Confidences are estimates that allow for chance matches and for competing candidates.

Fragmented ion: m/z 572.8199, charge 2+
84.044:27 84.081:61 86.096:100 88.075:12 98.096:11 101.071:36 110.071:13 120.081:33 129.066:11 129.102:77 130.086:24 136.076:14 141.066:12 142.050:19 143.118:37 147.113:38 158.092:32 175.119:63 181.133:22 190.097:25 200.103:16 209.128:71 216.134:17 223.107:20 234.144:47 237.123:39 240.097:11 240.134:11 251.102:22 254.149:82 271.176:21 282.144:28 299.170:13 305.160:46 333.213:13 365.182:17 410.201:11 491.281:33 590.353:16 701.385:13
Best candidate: [Carbamidomethyl]-QLQQVGTVSK
Est. probability: 60%
Precursor neutral mass: 1143.625 Da
Peak identities:
ion	m/z
immonium Q-NH3	84.044
immonium K-NH3	84.081
immonium L/I	86.096
immonium Q	101.071
y1-H2O+	129.102
y1-NH3+	130.086
y1+	147.113
a1+	158.092
y2-H2O+	216.134
y2+	234.144
a2+	271.176
b2-NH3+	282.144
b2+	299.170
y3+	333.213
b3-NH3+	410.201
y5+	491.281
y6+	590.353
y7-NH3+	701.385

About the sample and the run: The proteins underwent trypsin digestion. Fragmentation type: HCD.